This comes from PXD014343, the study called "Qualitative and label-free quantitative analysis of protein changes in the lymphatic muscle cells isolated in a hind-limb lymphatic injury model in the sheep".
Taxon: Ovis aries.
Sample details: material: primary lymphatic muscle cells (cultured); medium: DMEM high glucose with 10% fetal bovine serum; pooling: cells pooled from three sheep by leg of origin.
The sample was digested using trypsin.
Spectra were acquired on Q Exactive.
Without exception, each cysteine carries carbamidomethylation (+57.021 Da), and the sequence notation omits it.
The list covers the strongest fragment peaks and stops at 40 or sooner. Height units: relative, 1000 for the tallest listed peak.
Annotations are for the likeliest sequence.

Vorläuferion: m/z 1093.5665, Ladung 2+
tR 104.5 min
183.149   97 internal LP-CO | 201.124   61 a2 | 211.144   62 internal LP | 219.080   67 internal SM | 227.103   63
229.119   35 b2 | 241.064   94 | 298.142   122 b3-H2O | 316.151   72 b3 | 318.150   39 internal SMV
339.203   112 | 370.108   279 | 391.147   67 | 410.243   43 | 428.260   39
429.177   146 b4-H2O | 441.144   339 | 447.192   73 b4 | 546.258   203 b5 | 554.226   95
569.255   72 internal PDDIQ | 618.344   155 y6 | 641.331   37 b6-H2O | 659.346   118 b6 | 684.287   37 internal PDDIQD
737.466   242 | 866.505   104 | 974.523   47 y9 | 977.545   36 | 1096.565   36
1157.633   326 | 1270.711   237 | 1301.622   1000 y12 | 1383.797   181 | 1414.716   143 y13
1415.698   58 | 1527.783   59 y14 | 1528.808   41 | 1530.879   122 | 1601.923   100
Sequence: DLSMVILLPDDIQDEATGLK - probable, 90%
Modifications: none
Molecular formula: C95H160N22O34S
Theoretical neutral mass: 2185.1188 Da
Error: -0.2 ppm
Bond coverage: 9 of 19
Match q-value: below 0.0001
Order not fixed by the main ion series: D1-L2, P9-D11, I12-D14, E15-K20